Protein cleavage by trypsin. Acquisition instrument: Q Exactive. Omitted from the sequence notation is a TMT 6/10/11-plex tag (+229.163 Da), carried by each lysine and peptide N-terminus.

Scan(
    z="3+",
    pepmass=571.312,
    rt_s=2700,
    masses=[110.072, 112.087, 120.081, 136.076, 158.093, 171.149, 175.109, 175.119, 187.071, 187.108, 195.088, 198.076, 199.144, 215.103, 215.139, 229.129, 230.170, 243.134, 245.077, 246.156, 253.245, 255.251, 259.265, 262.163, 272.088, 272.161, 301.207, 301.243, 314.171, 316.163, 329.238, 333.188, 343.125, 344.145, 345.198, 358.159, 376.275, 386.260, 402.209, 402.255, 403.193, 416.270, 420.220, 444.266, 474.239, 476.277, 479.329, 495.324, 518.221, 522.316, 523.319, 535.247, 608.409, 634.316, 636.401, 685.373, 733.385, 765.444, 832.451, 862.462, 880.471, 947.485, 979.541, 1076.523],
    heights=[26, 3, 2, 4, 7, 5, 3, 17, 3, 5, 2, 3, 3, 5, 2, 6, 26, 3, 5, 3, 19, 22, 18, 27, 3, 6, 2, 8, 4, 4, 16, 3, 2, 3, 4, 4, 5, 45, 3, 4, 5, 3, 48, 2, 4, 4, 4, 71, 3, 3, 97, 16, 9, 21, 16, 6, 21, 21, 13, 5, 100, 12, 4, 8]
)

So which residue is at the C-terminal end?
R, arginine.

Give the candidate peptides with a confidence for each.
VGHIEDVVVDSSAR 0.99

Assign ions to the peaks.
110.072 is immonium H | 112.087 is immonium R-NH3 | 158.093 is y1-NH3 | 171.149 is internal-VV-CO | 175.119 is y1 | 187.108 is internal-DV-CO | 195.088 is internal-GH | 199.144 is internal-VV | 215.103 is internal-DV | 215.139 is internal-IE-CO | 229.129 is y2-NH3 | 230.170 is cleaved tag | 243.134 is internal-IE | 245.077 is internal-ED | 246.156 is y2 | 262.163 is b3++ | 301.243 is a1 | 314.171 is internal-DVV | 316.163 is y3-NH3 | 329.238 is b1 | 333.188 is y3 | 344.145 is internal-EDV | 358.159 is internal-IED | 386.260 is b2 | 402.209 is y4-H2O | 403.193 is y4-NH3 | 420.220 is y4 | 474.239 is y9++ | 495.324 is a3 | 518.221 is y5-NH3 | 523.319 is b3 | 535.247 is y5 | 608.409 is a4 | 634.316 is y6 | 636.401 is b4 | 733.385 is y7 | 765.444 is b5 | 832.451 is y8 | 862.462 is b6-H2O | 880.471 is b6 | 947.485 is y9 | 979.541 is b7 | 1076.523 is y10

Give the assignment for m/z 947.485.
Identity of m/z 947.485: y9 - the last 9 residues (DVVVDSSAR), charge 1+.

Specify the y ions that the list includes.
y1, y2, y3, y4, y5, y6, y7, y8, y9 and y10.

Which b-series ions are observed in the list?
b1, b2, b3, b4, b5, b6 and b7.